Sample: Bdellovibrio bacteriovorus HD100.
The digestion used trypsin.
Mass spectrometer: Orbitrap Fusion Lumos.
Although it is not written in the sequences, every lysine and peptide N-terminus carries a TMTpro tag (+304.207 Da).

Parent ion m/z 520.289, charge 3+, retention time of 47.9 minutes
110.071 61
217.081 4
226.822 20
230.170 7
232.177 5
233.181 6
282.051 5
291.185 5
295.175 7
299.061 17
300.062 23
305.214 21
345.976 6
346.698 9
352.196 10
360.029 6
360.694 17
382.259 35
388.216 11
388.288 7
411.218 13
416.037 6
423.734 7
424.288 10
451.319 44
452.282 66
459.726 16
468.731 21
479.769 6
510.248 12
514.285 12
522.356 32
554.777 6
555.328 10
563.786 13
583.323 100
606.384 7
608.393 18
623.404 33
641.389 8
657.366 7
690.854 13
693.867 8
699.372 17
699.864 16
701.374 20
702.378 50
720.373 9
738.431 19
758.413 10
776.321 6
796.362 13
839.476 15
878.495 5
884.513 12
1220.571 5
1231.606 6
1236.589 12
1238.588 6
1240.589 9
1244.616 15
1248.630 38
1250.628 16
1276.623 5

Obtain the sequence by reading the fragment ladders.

Precursor m/z 520.289 at 3+ works out to 1557.845 Da neutral mass.

Starting from water plus a proton (19.018), the y series reads from the C-terminus:
y1 451.319: +432.301 = K(+304.21)
y2 522.356: +71.037 = A
y3 623.404: +101.048 = T
y4 738.431: +115.027 = D
y5 839.476: +101.045 = T
Intact peptide (MH+) less the final y ion: 719.38 = an unassigned stretch

We read the b series from the N-terminus, starting from a proton (1.007):
b1 452.282: +451.275 = F with the terminal +304.21
b2 583.323: +131.041 = M

Between the cleavages of b 583.323 and y 839.476, by the precursor mass: 137.06 = H

Answer: the peptide is FMHTDTAK, with calculated mass 1557.847 Da.

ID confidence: almost certain
Marked peaks: 110.071 -> imm H; 217.081 -> internal-TD; 305.214 -> intact tag; 360.694 -> b3²⁺; 411.218 -> b4²⁺; 424.288 -> a1; 451.319 -> y1; 452.282 -> b1; 459.726 -> b5-H2O²⁺; 468.731 -> b5²⁺; 479.769 -> y6-H2O²⁺; 510.248 -> b6-H2O²⁺; 514.285 -> precursor-H2O³⁺; 522.356 -> y2; 554.777 -> b7²⁺; 555.328 -> a2; 583.323 -> b2; 623.404 -> y3; 738.431 -> y4; 839.476 -> y5